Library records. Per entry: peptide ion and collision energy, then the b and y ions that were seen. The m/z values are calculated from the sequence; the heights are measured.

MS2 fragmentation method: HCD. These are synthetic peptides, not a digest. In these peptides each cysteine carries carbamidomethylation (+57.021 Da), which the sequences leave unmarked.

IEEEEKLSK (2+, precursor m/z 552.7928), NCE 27
147.113	7	y1
234.145	9	y2
243.134	64	b2
347.229	5	y3
372.177	7	b3
431.729	18	y7 2+
475.324	7	y4
479.740	1	b8 2+
496.251	37	y8 2+
501.219	3	b4
604.366	10	y5
630.262	3	b5
733.409	20	y6
758.357	4	b6
862.452	100	y7
871.441	7	b7
958.473	6	b8
991.494	40	y8

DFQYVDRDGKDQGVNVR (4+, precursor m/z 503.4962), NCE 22
263.103	12	b2
388.230	3	y3
391.161	4	b3
415.222	1	y11 3+
453.564	4	y12 3+
486.587	10	y13 3+
486.765	3	y9 2+
540.941	63	y14 3+
544.278	1	y10 2+
554.225	1	b4
583.627	100	y15 3+
632.650	2	y16 3+
672.379	1	y6
729.376	1	y13 2+
762.839	1	b13 2+
787.406	1	y7
810.908	1	y14 2+

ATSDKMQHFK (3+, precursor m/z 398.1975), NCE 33
147.113	100	y1
173.092	21	b2
294.181	42	y2
409.721	19	y6 2+
431.240	33	y3
467.234	23	y7 2+
510.750	30	y8 2+
559.299	15	y4
561.274	11	y9 2+
690.339	45	y5
818.434	12	y6
933.461	14	y7

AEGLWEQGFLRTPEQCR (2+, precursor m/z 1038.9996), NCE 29
175.119	18	y1
258.108	17	b3
371.193	7	b4
463.208	31	y3
557.272	6	b5
689.304	33	y5
696.346	49	y11 2+
790.351	18	y6
853.907	6	y13 2+
938.960	100	y15 2+
1018.463	12	b9
1287.648	12	b11
1388.696	8	b12
1614.791	12	b14
1742.850	7	b15

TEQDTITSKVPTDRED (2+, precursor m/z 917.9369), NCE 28
231.098	7	b2
359.156	5	b3
419.188	14	y3
474.183	8	b4
575.231	8	b5
635.263	5	y5
681.349	10	y12 2+
688.315	11	b6
732.316	100	y6
738.862	5	y13 2+
789.362	6	b7
802.892	27	y14 2+
831.384	27	y7
851.418	9	b15 2+
867.413	5	y15 2+
959.479	10	y8
1004.490	6	b9
1046.511	22	y9
1103.558	51	b10
1147.559	43	y10
1260.643	10	y11
1361.691	7	y12
1476.718	5	y13

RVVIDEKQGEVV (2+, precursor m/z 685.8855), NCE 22
217.155	4	y2
355.245	7	b3
468.329	10	b4
484.780	6	b8 2+
531.277	4	y5
577.812	38	b10 2+
583.356	29	b5
627.346	100	b11 2+
712.399	12	b6
788.415	22	y7
840.494	12	b7
968.552	5	b8

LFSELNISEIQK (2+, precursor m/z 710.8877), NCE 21
147.113	25	y1
261.160	75	b2
275.171	18	y2
348.192	18	b3
388.255	13	y3
472.774	6	y8 2+
477.234	24	b4
517.298	18	y4
580.812	24	y10 2+
590.318	17	b5
604.330	76	y5
654.346	29	y11 2+
704.361	41	b6
717.414	26	y6
817.445	19	b7
831.457	76	y7
904.477	6	b8
944.541	38	y8
1033.520	5	b9
1073.584	18	y9
1146.604	8	b10
1160.616	100	y10
1274.663	7	b11
1307.684	6	y11

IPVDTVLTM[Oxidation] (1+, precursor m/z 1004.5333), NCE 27
166.053	5	y1
211.144	5	b2
267.101	15	y2
310.213	5	b3
380.185	12	y3
425.239	12	b4
479.253	4	y4
526.287	25	b5
580.301	4	y5
625.356	100	b6
695.328	2	y6
738.440	34	b7
839.487	9	b8
891.449	9	y8

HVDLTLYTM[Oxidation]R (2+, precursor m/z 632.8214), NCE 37
175.119	20	y1
237.135	100	b2
322.154	1	y2
352.162	29	b3
423.202	2	y3
465.246	7	b4
566.293	6	b5
586.265	4	y4
679.377	5	b6
699.349	4	y5
800.397	6	y6
842.441	2	b7
913.481	6	y7
943.488	1	b8
1028.508	16	y8
1127.577	6	y9

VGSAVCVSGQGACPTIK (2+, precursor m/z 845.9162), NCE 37
147.113	16	y1
157.097	20	b2
244.129	31	b3
260.197	13	y2
315.166	49	b4
361.245	10	y3
414.235	8	b5
458.297	100	y4
574.265	4	b6
618.328	30	y5
689.365	10	y6
746.387	27	y7
874.445	4	y8
931.467	18	y9
1002.467	4	b11
1018.499	41	y10
1117.567	11	y11
1277.598	18	y12
1376.666	4	y13

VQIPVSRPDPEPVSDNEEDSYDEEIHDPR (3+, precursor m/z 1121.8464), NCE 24
175.119	3	y1
228.134	31	b2
272.172	100	y2
341.218	10	b3
387.199	2	y3
448.217	2	y7 2+
524.258	7	y4
630.778	6	y10 2+
637.342	2	y5
766.384	2	y6
780.473	2	b7
874.356	8	y14 2+
895.427	2	y7
931.869	2	y15 2+
975.385	2	y16 2+
992.552	23	b9
1010.454	5	y8
1052.495	2	b19 2+
1073.446	8	y18 2+
1173.517	2	y9
1186.494	19	y20 2+
1218.648	8	b11
1260.549	2	y10
1292.533	5	y22 2+
1299.578	2	b23 2+
1375.576	3	y11
1489.170	3	b26 2+
1504.619	2	y12
1512.161	30	y26 2+
1546.684	78	b27 2+
1568.703	7	y27 2+